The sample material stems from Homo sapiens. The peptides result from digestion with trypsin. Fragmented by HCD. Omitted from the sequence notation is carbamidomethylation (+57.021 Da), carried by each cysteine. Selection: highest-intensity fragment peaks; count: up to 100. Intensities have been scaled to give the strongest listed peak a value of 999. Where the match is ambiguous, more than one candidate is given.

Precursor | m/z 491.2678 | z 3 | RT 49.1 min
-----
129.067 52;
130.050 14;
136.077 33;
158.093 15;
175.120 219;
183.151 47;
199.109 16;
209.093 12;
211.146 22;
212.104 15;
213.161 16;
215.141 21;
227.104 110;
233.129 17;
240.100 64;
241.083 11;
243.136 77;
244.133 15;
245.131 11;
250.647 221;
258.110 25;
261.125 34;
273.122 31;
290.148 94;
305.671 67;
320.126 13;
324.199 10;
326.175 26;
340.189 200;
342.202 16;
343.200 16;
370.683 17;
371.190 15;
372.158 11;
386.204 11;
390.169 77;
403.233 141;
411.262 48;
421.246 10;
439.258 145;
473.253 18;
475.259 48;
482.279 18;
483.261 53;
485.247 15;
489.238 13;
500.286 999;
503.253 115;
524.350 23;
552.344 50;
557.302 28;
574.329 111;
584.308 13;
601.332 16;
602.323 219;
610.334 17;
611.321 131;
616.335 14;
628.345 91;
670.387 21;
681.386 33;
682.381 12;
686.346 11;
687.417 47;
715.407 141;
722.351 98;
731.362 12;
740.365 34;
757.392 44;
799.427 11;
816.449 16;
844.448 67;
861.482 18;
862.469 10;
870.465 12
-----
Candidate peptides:
* YPELVLEQPLDR, probability 99%
Mods: none | Elemental formula: C67H106N16O21 | Calculated monoisotopic mass: 1470.7718 Da | Precursor mass error: +6.6 ppm | Bond coverage: 10 of 11 | Source protein: Protocadherin gamma-A5 (PCDHGA5, Q9Y5G8) | Residues: 191-202 | Taxon: Homo sapiens | Order not fixed by the main ion series: Y1-P2
Fragment matches:
m/z 136.077: imm(Y)
m/z 158.093: y1-NH3
m/z 175.120: y1
m/z 183.151: internal-PL-CO
m/z 199.109: internal-PE-CO
m/z 209.093: internal-PE-H2O
m/z 211.146: internal-PL
m/z 213.161: internal-LV
m/z 215.141: internal-EL-CO
m/z 227.104: internal-PE
m/z 233.129: a2
m/z 240.100: internal-EQ-H2O
m/z 243.136: internal-EL
m/z 250.647: y4^2
m/z 258.110: internal-EQ
m/z 261.125: b2
m/z 273.122: y2-NH3
m/z 290.148: y2
m/z 305.671: y5-H2O^2
m/z 326.175: internal-PLD
m/z 340.189: internal-PEL
m/z 342.202: internal-ELV
m/z 370.683: y6-NH3^2
m/z 372.158: b3-H2O
m/z 386.204: y3-NH3
m/z 390.169: b3
m/z 403.233: y3
m/z 439.258: internal-PELV
m/z 475.259: a4
m/z 482.279: y4-H2O
m/z 483.261: y4-NH3
m/z 485.247: b4-H2O
m/z 500.286: y4
m/z 503.253: b4
m/z 552.344: internal-PELVL
m/z 574.329: a5
m/z 584.308: b5-H2O
m/z 602.323: b5
m/z 610.334: y5-H2O
m/z 611.321: y5-NH3
m/z 628.345: y5
m/z 681.386: internal-PELVLE
m/z 687.417: a6
m/z 715.407: b6
m/z 740.365: y6-NH3
m/z 757.392: y6
m/z 844.448: b7